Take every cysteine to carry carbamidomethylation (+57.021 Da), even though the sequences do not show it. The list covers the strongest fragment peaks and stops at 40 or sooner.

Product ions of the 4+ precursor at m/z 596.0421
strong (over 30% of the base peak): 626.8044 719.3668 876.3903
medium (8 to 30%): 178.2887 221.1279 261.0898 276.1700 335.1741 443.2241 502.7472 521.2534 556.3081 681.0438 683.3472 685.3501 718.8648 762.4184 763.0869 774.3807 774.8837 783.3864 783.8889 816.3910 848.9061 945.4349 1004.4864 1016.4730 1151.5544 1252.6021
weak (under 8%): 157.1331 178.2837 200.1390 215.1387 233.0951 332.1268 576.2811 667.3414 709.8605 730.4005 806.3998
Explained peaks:
335.17: y3+
521.25: y4+
876.39: y7+
1004.49: y8+
502.75: y8++
1151.55: y9+
576.28: y9++
1252.60: y10+
626.80: y10++
683.35: y11++
718.86: y12++
783.39: y13++
848.91: y14++
200.14: b2+
443.22: b4+
556.31: b5+
685.35: b6+
816.39: b7+
945.43: b8+
1016.47: b9+
709.86: y12-H2O++
774.38: y13-H2O++
667.34: b6-H2O+
215.14: int LT
233.10: int EM-CO
261.09: int EM
276.17: int FK
332.13: int MEA
719.37: y12++ iso1
774.88: y13-H2O++ iso1
783.89: y13++ iso1
Potential peptides:
1. AKQDLEMEALTFKPEEWGMK, probability 0.99
PTMs: none; Theoretical neutral mass: 2380.1443 Da; Error: -2.1 ppm; Matched intensity: 86%; Cleavages seen: 13 of 19; From protein: NADH-quinone oxidoreductase subunit C/D (nuoC, Q8XCW9); Residues: 188-207; Precursor neutral mass: 2380.139 Da

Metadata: This one is from Escherichia coli. Sample conditions: run type: fraction series; strain: K12; material: affinity pull-down eluate from cell lysate; genotype: SPA-tagged nusG; treatment: anti-FLAG pull-down, bait NusG; extract: sulfo-SDA crosslinked tryptic peptides, peptide size exclusion fraction; fraction: SEC fraction 08. For digestion, trypsin was used. Mass spectrometer: Orbitrap Fusion Lumos.